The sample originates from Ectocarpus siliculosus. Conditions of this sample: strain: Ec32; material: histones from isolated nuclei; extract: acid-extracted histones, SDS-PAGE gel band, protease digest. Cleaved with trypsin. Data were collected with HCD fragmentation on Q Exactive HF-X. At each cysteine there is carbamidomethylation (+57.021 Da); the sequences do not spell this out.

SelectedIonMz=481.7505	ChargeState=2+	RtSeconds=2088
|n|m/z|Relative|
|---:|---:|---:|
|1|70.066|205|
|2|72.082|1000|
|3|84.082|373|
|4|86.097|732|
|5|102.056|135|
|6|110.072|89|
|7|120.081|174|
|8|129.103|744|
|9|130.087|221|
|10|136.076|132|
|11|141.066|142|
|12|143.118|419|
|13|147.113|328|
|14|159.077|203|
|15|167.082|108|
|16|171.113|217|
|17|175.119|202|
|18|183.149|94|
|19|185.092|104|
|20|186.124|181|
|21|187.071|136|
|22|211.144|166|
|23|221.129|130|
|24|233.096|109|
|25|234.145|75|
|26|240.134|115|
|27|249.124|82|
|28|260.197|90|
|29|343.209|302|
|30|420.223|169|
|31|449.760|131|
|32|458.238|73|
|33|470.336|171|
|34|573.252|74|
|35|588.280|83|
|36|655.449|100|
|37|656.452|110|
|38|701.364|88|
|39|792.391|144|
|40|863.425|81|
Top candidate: VADSAVWSK
Estimated confidence: 99%
Mods: none; Explained intensity: 46%; Bonds covered: 5 of 8; Neutral mass: 961.486 Da; Residues the ladder does not order: D3-V6
Interpreted peaks:
72.082  Imm-V
84.082  Imm-K-17
129.103  y1-18
130.087  y1-17
143.118  a2
147.113  y1
171.113  b2
234.145  y2
420.223  y3
792.391  y7
863.425  y8